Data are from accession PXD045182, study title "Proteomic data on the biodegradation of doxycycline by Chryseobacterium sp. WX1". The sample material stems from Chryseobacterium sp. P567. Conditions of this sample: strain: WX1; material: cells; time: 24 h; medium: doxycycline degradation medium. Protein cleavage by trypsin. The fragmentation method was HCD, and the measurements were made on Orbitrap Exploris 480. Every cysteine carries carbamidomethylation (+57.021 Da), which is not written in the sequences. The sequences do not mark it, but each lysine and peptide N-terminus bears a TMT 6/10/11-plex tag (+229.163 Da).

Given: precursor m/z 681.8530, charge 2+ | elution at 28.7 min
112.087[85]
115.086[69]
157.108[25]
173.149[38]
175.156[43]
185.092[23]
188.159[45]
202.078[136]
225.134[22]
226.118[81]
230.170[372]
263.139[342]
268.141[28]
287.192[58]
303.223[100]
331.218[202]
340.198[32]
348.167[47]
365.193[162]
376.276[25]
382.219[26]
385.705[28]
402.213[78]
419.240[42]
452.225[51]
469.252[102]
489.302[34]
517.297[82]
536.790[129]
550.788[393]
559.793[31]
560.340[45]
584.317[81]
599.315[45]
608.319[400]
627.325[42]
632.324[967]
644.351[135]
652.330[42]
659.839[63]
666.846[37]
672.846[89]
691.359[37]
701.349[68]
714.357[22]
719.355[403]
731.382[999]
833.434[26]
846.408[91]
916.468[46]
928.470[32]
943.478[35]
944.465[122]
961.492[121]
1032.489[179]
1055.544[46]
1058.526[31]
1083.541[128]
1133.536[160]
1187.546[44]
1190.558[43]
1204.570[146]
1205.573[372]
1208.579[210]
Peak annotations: Imm-R-NH3 (112.087) | internal-SP (185.092) | internal-PQ (226.118) | whole tag (230.170) | y2+ (263.139) | a1+ (303.223) | b1+ (331.218) | internal-PQR (382.219) | y3-NH3+ (402.213) | y3+ (419.240) | internal-SPQR (469.252) | a2+ (489.302) | b2+ (517.297) | b7++ (550.788) | b8++ (599.315) | y5-NH3+ (627.325) | b3+ (632.324) | y5+ (644.351) | precursor-H2O++ (672.846) | a4+ (691.359) | b4-H2O+ (701.349) | y6-NH3+ (714.357) | b4+ (719.355) | y6+ (731.382) | y7+ (846.408) | a6+ (916.468) | b6+ (944.465) | y8+ (1032.489) | b7-NH3+ (1083.541)
Suggested sequence: TWDSPQRPF, 0.99
PTMs: only the fixed ones | Monoisotopic mass: 1361.6931 Da | Matched intensity: 65% | Bonds covered: 7 of 8 | Precursor neutral mass: 1361.691 Da | Order taken from the database: P5-Q6